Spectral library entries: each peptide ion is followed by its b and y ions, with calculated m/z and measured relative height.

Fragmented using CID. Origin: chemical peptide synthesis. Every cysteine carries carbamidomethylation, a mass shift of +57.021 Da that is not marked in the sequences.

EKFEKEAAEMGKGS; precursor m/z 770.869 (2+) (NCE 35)
* 258.145 5 <b2>
* 291.166 7 <y3>
* 348.188 18 <y4>
* 405.213 18 <b3>
* 440.197 5 <y9++>
* 467.237 4 <b8++>
* 479.228 35 <y5>
* 504.245 4 <y10++>
* 531.759 4 <b9++>
* 534.256 15 <b4>
* 568.766 11 <y11++>
* 597.279 4 <b10++>
* 608.271 24 <y6>
* 625.790 9 <b11++>
* 642.300 31 <y12++>
* 662.351 16 <b5>
* 679.308 33 <y7>
* 689.837 100 <b12++>
* 706.348 60 <y13++>
* 718.348 89 <b13++>
* 750.345 27 <y8>
* 791.393 7 <b6>
* 862.430 15 <b7>
* 879.388 36 <y9>
* 933.468 27 <b8>
* 1007.483 31 <y10>
* 1062.510 44 <b9>
* 1136.525 16 <y11>
* 1193.551 33 <b10>
* 1250.572 20 <b11>
* 1283.594 33 <y12>

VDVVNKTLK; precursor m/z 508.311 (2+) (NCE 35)
* 147.113 1 <y1>
* 215.103 10 <b2>
* 260.197 2 <y2>
* 314.171 16 <b3>
* 351.729 2 <y6++>
* 361.245 6 <y3>
* 401.263 100 <y7++>
* 413.239 2 <b4>
* 458.777 41 <y8++>
* 489.340 6 <y4>
* 527.282 1 <b5>
* 603.382 33 <y5>
* 655.377 3 <b6>
* 702.451 43 <y6>
* 756.425 5 <b7>
* 801.519 23 <y7>
* 869.509 10 <b8>
* 916.546 6 <y8>

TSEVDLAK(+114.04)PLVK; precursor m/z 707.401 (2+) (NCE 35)
* 246.181 5 <y2>
* 318.130 4 <b3>
* 359.265 5 <y3>
* 417.198 5 <b4>
* 456.318 68 <y4>
* 499.306 1 <y8++>
* 528.272 4 <b9++>
* 532.225 7 <b5>
* 548.840 7 <y9++>
* 584.814 8 <b10++>
* 613.361 11 <y10++>
* 634.348 3 <b11++>
* 645.309 13 <b6>
* 656.877 8 <y11++>
* 698.456 100 <y5>
* 716.346 9 <b7>
* 769.493 46 <y6>
* 882.577 17 <y7>
* 958.484 40 <b8>
* 997.604 30 <y8>
* 1055.537 4 <b9>
* 1096.672 8 <y9>
* 1168.621 16 <b10>
* 1267.689 17 <b11>

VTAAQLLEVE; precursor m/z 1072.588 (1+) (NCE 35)
* 471.256 1 <b5>
* 584.340 5 <b6>
* 602.340 2 <y5>
* 697.424 14 <b7>
* 730.398 2 <y6>
* 801.435 2 <y7>
* 826.467 50 <b8>
* 872.472 2 <y8>
* 925.535 100 <b9>
* 973.520 18 <y9>

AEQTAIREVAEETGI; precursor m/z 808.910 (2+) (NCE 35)
* 290.171 13 <y3>
* 329.146 2 <b3>
* 419.214 14 <y4>
* 430.193 2 <b4>
* 499.767 2 <b9++>
* 501.230 6 <b5>
* 502.256 1 <y9++>
* 535.285 3 <b10++>
* 548.256 14 <y5>
* 594.317 1 <y11++>
* 599.807 10 <b11++>
* 614.314 12 <b6>
* 619.293 32 <y6>
* 644.841 1 <y12++>
* 664.328 34 <b12++>
* 708.870 7 <y13++>
* 714.852 100 <b13++>
* 718.362 5 <y7>
* 743.363 27 <b14++>
* 770.416 11 <b7>
* 773.391 2 <y14++>
* 847.404 5 <y8>
* 899.458 10 <b8>
* 998.527 95 <b9>
* 1003.505 17 <y9>
* 1069.564 65 <b10>
* 1116.589 12 <y10>
* 1187.627 3 <y11>
* 1198.606 72 <b11>
* 1288.674 2 <y12>
* 1327.649 39 <b12>
* 1485.718 1 <b14>